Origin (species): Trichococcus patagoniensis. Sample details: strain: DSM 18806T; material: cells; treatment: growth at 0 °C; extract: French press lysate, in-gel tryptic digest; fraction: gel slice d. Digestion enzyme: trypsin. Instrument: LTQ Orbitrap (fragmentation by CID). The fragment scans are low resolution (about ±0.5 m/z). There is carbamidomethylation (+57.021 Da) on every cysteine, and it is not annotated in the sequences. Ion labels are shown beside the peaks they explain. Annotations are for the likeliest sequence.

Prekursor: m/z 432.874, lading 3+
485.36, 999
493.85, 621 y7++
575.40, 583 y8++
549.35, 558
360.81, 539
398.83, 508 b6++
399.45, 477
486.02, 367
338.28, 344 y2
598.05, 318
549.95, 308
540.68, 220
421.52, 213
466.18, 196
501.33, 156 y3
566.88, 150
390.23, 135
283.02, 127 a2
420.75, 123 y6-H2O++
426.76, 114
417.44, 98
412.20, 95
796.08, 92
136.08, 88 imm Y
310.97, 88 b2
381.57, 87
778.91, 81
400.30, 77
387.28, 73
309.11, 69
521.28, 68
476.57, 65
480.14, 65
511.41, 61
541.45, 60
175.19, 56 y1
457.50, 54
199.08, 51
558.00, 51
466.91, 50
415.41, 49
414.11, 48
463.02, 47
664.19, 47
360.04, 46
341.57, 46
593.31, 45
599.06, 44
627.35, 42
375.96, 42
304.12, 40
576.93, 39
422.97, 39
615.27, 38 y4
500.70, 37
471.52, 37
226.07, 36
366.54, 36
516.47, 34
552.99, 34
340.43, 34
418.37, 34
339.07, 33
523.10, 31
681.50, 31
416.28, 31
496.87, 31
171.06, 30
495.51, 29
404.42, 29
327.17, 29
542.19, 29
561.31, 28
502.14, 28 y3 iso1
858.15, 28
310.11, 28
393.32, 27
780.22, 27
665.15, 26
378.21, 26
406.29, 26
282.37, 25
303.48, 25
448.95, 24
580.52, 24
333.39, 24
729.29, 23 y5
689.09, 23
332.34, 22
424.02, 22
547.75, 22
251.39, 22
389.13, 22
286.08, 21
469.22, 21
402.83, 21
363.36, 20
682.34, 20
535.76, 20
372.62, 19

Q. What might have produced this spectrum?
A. FYKENNYYR (0.99)